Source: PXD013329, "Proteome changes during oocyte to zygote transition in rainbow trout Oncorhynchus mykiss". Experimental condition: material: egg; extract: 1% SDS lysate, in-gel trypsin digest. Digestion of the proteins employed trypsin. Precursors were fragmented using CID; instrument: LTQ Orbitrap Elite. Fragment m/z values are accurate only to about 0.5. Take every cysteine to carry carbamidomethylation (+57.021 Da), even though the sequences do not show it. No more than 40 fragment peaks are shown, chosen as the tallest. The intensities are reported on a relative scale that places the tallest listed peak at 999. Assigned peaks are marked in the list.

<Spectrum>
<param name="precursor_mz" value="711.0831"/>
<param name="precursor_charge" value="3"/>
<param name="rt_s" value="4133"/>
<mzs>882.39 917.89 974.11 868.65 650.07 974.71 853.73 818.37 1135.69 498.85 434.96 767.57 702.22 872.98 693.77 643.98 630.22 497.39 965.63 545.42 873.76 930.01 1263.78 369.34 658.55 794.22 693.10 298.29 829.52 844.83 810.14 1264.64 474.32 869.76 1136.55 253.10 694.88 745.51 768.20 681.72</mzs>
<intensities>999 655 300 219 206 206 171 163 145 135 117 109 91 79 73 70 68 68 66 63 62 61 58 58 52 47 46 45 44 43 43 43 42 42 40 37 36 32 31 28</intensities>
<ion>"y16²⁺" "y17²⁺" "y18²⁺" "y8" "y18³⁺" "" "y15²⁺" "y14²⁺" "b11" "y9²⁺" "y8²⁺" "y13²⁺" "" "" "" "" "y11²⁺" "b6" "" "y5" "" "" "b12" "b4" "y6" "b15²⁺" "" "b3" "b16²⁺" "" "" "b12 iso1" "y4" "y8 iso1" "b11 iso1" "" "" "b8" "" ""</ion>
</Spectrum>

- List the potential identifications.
  ALLAGATFQYVKPLLAAEVR, firm, 99%